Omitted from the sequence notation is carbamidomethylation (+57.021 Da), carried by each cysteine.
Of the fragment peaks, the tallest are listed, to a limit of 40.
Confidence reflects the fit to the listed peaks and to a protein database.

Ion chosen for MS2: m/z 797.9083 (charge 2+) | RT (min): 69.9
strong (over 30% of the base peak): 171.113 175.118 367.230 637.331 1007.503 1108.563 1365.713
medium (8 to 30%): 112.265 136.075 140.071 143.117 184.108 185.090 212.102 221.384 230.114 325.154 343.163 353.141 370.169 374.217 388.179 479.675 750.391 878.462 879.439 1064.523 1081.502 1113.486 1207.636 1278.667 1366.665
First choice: QTSAVTEQISLFDR (almost certain, 99%)
Modified residues: none
Chemical formula: C68H111N19O25
Calculated monoisotopic mass: 1593.7999 Da
Bond coverage: 8 of 13
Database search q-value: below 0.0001
From protein: DNA mismatch repair protein MutS (mutS, Q04I96)
Taxon: Streptococcus pneumoniae
Measured neutral mass: 1593.802 Da
Residues whose order the peaks leave open: Q1-T2, Q8-I9, S10-D13
Labelled peaks: 175.118 is y_1+, 637.331 is y_5+, 878.462 is y_7+, 1007.503 is y_8+, 1108.563 is y_9+, 1207.636 is y_10+, 1278.667 is y_11+, 1365.713 is y_12+, 230.114 is b_2+, 388.179 is b_4+, 212.102 is b_2-H2O+, 370.169 is b_4-H2O+, 143.117 is internal AV-CO, 171.113 is internal AV

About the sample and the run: The study's record names Streptococcus pneumoniae TIGR4 and Streptococcus pneumoniae D39. Sample conditions: strain: TIGR4; genotype: wild type; material: cell lysate; extract: size-exclusion fractions 4-5, >10 kDa, SDS-PAGE band. Proteins were subjected to digestion with trypsin. Source instrument: Q Exactive HF.